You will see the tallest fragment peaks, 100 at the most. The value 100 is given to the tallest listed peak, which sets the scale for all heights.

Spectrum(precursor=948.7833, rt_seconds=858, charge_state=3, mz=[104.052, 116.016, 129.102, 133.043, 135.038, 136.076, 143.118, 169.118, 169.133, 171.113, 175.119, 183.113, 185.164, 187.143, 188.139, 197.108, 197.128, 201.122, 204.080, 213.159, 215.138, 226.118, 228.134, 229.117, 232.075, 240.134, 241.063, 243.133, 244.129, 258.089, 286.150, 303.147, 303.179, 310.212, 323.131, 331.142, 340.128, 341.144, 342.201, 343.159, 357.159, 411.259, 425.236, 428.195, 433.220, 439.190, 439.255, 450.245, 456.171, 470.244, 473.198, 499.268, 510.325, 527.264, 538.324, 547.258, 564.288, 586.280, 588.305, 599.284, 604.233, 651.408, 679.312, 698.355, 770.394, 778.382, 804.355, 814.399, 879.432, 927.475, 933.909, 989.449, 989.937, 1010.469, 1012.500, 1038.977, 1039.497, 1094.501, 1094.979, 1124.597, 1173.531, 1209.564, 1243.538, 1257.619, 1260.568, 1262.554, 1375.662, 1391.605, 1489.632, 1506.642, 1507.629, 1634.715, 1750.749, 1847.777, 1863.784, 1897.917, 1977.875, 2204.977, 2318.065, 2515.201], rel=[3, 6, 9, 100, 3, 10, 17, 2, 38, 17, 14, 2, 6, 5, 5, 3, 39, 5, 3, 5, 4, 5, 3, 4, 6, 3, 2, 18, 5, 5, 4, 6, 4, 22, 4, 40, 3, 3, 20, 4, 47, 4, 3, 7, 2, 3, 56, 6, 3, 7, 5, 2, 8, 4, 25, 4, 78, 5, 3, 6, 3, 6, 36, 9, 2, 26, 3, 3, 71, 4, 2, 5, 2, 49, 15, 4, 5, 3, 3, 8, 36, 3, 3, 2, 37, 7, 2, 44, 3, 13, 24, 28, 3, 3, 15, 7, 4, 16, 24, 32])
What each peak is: Imm-M = 104.05 | Imm-C(cam) = 133.04 | Imm-Y = 136.08 | a2 = 143.12 | internal-PV-CO = 169.13 | b2 = 171.11 | y1 = 175.12 | internal-TV-H2O = 183.11 | internal-VI-CO = 185.16 | internal-PV = 197.13 | internal-TV = 201.12 | internal-AC(cam)-CO = 204.08 | internal-VI = 213.16 | internal-IE-CO = 215.14 | internal-IN = 228.13 | internal-EV = 229.12 | internal-AC(cam) = 232.08 | internal-IE = 243.13 | internal-DK = 244.13 | internal-C(cam)P = 258.09 | y2-NH3 = 286.15 | a3 = 303.15 | y2 = 303.18 | internal-PVI = 310.21 | b3 = 331.14 | internal-VIE = 342.20 | internal-IND = 343.16 | internal-C(cam)PV = 357.16 | b4 = 428.20 | y3-NH3 = 433.22 | internal-PVIE = 439.26 | y3 = 450.25 | internal-C(cam)PVI = 470.24 | internal-NDKD = 473.20 | a5 = 499.27 | b5 = 527.26 | internal-PVIEV = 538.32 | y4-NH3 = 547.26 | y4 = 564.29 | internal-PVIEVI = 651.41 | y5 = 679.31 | y6 = 778.38 | y7 = 879.43 | y8 = 1010.47 | y9 = 1173.53 | y10-NH3 = 1243.54 | y10 = 1260.57 | y11 = 1391.61 | y12 = 1506.64 | y13 = 1634.72 | y15 = 1863.78 | y18 = 2204.98 | y19 = 2318.07
Leading candidate: VAC(cam)PVIEVINDKDMSYMTVDNFQR
Assignment confidence: 99%
Next best: none found
Elemental formula: C122H194N32O40S3; Error: -0.4 ppm; Intensity explained: 81%; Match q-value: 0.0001; Observed mass: 2843.328 Da

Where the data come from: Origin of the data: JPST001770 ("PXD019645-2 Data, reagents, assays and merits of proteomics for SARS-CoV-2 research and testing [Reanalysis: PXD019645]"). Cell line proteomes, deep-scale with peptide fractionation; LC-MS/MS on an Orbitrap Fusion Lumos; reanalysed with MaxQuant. The protease used was trypsin. Instrument | Orbitrap Fusion Lumos.